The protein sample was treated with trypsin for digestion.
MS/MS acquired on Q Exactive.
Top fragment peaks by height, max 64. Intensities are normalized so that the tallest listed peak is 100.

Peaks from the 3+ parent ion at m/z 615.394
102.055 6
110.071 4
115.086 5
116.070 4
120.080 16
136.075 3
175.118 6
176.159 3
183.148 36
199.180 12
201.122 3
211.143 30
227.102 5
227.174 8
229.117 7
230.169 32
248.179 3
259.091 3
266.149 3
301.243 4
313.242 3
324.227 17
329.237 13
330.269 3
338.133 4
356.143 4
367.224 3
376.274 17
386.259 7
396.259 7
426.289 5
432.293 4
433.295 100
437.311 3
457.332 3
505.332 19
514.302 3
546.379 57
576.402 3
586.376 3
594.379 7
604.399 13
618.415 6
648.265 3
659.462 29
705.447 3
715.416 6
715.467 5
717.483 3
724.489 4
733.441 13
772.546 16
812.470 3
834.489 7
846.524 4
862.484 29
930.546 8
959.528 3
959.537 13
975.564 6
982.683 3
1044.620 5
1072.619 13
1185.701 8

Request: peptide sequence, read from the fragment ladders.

Since the precursor at m/z 615.394 has charge 3+, its neutral mass is 1843.160 Da.

y series, read from the C-terminus, starting from water plus a proton (19.018):
y1 376.274: +357.256 = K(+229.16)
y2 433.295: +57.021 = G
y3 546.379: +113.084 = L/I
y4 659.462: +113.083 = L/I
y5 772.546: +113.084 = L/I
y7 982.683: +210.137 = a gap that fits L/I + P (order open)
From the last y ion to the whole peptide (MH+): 861.48 = a gap, left open

b series read N-terminus first; origin at a proton (1.007):
b2 505.332: +504.325 = a gap that fits F + K(+229.16) (order open)
b3 604.399: +99.067 = V
b4 733.441: +129.042 = E
b5 862.484: +129.043 = E
b6 959.537: +97.053 = P
b7 1072.619: +113.082 = L/I
b8 1185.701: +113.082 = L/I

The steps fix (504.325 Da)VEEPLLLLGK(tmt), where a mass stands for residues that they leave open. Each L may be isoleucine.

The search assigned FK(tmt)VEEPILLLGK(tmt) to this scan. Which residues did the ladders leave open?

FK(tmt) weighs 504.326, for the gap of 504.325.
The peptide's calculated mass is 1843.159 Da.

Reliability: 99%
Assigned peaks: y1 = 376.274; y2 = 433.295; y3 = 546.379; y4 = 659.462; y5 = 772.546; y7 = 982.683; b2 = 505.332; b3 = 604.399; b4 = 733.441; b4(2+) = 367.224; b5 = 862.484; b6 = 959.537; b7 = 1072.619; b8 = 1185.701; a3 = 576.402; a4 = 705.447; a5 = 834.489; a7 = 1044.620; int. PI-28 = 183.148; int. IL-28 = 199.180; int. VE-28 = 201.122; int. PI = 211.143; int. EP = 227.102; int. IL = 227.174; int. VE = 229.117; int. EE = 259.091; int. PIL = 324.227; int. EEP-18 = 338.133; int. EEP = 356.143; int. PILL = 437.311; int. K(tmt)V = 457.332; int. K(tmt)VE = 586.376; int. K(tmt)VEE = 715.416; E immonium = 102.055; F immonium = 120.080; whole tag = 230.169